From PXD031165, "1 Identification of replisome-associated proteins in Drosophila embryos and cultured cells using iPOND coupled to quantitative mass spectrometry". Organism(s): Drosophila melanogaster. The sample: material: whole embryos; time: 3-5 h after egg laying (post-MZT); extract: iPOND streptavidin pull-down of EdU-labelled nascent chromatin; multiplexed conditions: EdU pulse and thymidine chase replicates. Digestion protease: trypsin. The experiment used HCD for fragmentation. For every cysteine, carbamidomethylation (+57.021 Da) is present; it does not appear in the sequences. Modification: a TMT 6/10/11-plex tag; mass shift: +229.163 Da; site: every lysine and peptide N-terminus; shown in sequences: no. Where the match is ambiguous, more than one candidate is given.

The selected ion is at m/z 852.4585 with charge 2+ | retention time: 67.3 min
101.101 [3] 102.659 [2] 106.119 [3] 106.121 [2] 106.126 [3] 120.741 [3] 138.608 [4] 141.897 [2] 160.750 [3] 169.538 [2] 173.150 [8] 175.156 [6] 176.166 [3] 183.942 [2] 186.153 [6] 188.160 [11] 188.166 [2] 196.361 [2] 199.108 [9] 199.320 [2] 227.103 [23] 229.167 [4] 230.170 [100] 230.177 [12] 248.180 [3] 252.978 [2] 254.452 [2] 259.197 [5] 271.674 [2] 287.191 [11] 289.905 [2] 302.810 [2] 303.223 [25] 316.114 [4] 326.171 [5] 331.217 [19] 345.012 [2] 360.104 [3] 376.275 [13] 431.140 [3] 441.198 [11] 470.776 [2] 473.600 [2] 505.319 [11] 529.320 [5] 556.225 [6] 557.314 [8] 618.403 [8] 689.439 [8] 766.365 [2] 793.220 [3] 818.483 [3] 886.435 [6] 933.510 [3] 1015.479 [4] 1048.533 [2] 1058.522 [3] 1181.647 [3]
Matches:
1) TPEVDDEALEK (0.99)
Modifications: only the fixed ones; Molecular formula: C68[13C]8H124N14[15N]2O27; Precursor mass error: -0.4 ppm; Intensity explained: 60%; Stretches of unproven order: P2-E3
Annotated peaks:
101.101 [3](unknown) 102.659 [2](unknown) 106.119 [3](unknown) 106.121 [2](unknown) 106.126 [3](unknown) 120.741 [3](unknown) 138.608 [4](unknown) 141.897 [2](unknown) 160.750 [3](unknown) 169.538 [2](unknown) 173.150 [8](unknown) 175.156 [6](unknown) 176.166 [3](unknown) 183.942 [2](unknown) 186.153 [6](unknown) 188.160 [11](unknown) 188.166 [2](unknown) 196.361 [2](unknown) 199.108 [9](unknown) 199.320 [2](unknown) 227.103 [23](unknown) 229.167 [4](unknown) 230.170 [100](tag ion) 230.177 [12](unknown) 248.180 [3](unknown) 252.978 [2](unknown) 254.452 [2](unknown) 259.197 [5](unknown) 271.674 [2](unknown) 287.191 [11](unknown) 289.905 [2](unknown) 302.810 [2](unknown) 303.223 [25](a1) 316.114 [4](internal DEA) 326.171 [5](internal PEV) 331.217 [19](b1) 345.012 [2](unknown) 360.104 [3](internal DDE) 376.275 [13](y1) 431.140 [3](internal DDEA) 441.198 [11](internal PEVD) 470.776 [2](unknown) 473.600 [2](unknown) 505.319 [11](y2) 529.320 [5](a3) 556.225 [6](internal PEVDD) 557.314 [8](b3) 618.403 [8](y3) 689.439 [8](y4) 766.365 [2](unknown) 793.220 [3](unknown) 818.483 [3](y5) 886.435 [6](b6) 933.510 [3](y6) 1015.479 [4](b7) 1048.533 [2](y7) 1058.522 [3](unknown) 1181.647 [3](unknown)